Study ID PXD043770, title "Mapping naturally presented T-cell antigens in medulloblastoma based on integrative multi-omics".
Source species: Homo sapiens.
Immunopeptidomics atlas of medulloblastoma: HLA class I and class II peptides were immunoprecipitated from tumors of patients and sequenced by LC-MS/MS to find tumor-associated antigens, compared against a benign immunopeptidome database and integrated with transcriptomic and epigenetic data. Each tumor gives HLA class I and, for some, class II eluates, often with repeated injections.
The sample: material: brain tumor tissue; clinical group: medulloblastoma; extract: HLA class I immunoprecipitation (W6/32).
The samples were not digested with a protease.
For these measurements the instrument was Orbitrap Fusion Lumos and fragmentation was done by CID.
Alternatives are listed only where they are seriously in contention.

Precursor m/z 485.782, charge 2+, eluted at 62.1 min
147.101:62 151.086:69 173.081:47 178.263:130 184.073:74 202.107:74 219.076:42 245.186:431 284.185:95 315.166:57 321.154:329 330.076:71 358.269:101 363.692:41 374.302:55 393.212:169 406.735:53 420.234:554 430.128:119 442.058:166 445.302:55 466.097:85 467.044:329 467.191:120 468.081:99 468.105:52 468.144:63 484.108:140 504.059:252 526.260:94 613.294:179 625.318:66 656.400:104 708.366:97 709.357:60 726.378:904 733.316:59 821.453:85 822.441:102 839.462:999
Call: ISNPNSIIL [99%]
PTMs: none; Formula: C43H75N11O14; Theoretical neutral mass: 969.5495 Da; Matched intensity: 49%; Backbone bonds with an ion: 5 of 8; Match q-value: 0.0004; Protein match: Dynamin-1-like protein (DNM1L, O00429); Position in protein: 174-182; Organism: Homo sapiens; Neutral mass: 969.549 Da
Ions assigned:
m/z 839.46: b8
m/z 726.38: b7
m/z 245.19: y2
m/z 613.29: b6
m/z 656.40: y6
m/z 822.44: b8-NH3
m/z 358.27: y3
m/z 708.37: b7-H2O
m/z 526.26: b5
m/z 821.45: b8-H2O
m/z 709.36: b7-NH3
m/z 315.17: b3
m/z 445.30: y4